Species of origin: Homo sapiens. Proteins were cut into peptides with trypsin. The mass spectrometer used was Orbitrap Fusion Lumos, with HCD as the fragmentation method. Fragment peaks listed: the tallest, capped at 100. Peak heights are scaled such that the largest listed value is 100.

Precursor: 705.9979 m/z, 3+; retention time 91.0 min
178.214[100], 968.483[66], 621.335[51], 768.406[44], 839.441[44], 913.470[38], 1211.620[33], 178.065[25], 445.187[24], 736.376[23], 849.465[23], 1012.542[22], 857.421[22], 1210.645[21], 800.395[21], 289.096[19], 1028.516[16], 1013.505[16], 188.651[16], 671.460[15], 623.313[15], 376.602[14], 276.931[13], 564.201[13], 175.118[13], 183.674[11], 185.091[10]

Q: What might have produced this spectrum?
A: C(+57.02)QGVVC(+57.02)AMK(+114.04)EAFGFIER
How sure: 0.99

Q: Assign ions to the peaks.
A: y1 = 175.118; b2 = 289.096; b4 = 445.187; y5 = 621.335; y6 = 768.406; y7 = 839.441; y8 = 968.483

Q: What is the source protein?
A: Cold shock domain-containing protein E1 (CSDE1, O75534), residues 186 to 202.